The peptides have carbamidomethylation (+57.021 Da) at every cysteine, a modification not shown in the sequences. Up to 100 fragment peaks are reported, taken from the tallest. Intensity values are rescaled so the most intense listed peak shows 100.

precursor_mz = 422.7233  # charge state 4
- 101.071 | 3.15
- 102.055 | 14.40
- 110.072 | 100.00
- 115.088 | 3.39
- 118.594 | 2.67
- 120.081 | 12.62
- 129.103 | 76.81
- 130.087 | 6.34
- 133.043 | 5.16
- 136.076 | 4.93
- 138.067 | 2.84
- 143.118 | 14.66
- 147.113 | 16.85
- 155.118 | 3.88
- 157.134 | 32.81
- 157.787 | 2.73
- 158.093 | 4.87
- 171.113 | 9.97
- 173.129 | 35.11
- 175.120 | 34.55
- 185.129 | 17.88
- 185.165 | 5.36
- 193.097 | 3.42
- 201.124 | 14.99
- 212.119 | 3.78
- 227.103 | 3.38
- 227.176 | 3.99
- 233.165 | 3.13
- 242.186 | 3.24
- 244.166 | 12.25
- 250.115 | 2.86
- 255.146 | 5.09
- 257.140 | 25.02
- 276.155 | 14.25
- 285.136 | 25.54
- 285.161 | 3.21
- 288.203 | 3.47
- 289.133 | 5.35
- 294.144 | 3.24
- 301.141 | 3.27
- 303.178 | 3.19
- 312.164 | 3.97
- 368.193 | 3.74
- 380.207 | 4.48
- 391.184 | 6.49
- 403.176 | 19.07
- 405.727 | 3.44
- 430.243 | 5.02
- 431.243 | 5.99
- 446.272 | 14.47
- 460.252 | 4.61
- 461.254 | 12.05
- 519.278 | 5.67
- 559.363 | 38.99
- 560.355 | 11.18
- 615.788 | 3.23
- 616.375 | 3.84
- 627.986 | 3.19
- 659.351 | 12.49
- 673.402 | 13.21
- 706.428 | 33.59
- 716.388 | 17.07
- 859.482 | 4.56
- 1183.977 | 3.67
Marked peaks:
- 147.113: y1
- 276.155: y2
- 391.184: y3
- 519.278: y4
- 859.482: y7
- 430.243: y7²⁺
- 289.133: b2
- 403.176: b3
- 129.103: y1-H2O
- 130.087: y1-NH3
- 133.043: a1
- 101.071: Imm-Q
- 102.055: Imm-E
Ranked matches: {"CKNPETVVQIKDEK": 0.90}
Share of listed intensity explained: 23%; Cleavages seen: 7 of 13; Precursor neutral mass: 1686.864 Da; Order taken from the database: C1-K2, P4-V7, V8-I10

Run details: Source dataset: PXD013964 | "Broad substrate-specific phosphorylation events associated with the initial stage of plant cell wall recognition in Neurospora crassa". The origin of the sample is Neurospora crassa. Peptides were produced with trypsin as the protease. Instrument: Q Exactive.